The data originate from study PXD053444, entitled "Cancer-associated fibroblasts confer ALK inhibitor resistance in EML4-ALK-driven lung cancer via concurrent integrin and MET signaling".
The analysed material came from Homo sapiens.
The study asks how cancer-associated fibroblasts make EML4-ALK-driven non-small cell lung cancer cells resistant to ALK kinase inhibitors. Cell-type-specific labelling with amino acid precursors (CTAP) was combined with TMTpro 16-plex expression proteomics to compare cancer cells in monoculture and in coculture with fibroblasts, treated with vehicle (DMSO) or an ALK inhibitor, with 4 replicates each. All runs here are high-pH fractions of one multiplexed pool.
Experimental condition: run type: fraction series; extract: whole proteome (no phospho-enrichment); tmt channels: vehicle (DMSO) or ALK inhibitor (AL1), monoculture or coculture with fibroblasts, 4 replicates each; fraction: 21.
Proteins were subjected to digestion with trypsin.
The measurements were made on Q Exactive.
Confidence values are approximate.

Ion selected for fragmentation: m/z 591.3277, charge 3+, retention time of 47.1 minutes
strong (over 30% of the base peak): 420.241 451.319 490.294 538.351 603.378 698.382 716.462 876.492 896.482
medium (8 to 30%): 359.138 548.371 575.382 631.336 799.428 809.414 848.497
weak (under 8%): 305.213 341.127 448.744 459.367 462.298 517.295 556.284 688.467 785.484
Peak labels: b4 at 716.462; b3 at 603.378; b5 at 876.492; y5 at 896.482; y3 at 698.382; y2 at 538.351; b2 at 490.294; y1 at 451.319; a5 at 848.497; y4 at 799.428; int(C[Carbamidomethyl]PT) at 359.138; a3 at 575.382; a4 at 688.467; whole tag at 305.213; int(C[Carbamidomethyl]PT-H2O) at 341.127; y5++ at 448.744; a2 at 462.298
Candidates, best first: {"[TMTpro]-GQLLC[Carbamidomethyl]PTC[Carbamidomethyl]SK[TMTpro]": "99%"}
Mods: a TMTpro tag on the N-terminus, carbamidomethylation on C5, carbamidomethylation on C8 and a TMTpro tag on K10
Formula: C63[13C]14H132N16[15N]4O22S2
Calculated monoisotopic mass: 1770.9618 Da
Error: -0.3 ppm
Precursor neutral mass: 1770.961 Da
Stretches of unproven order: G1-Q2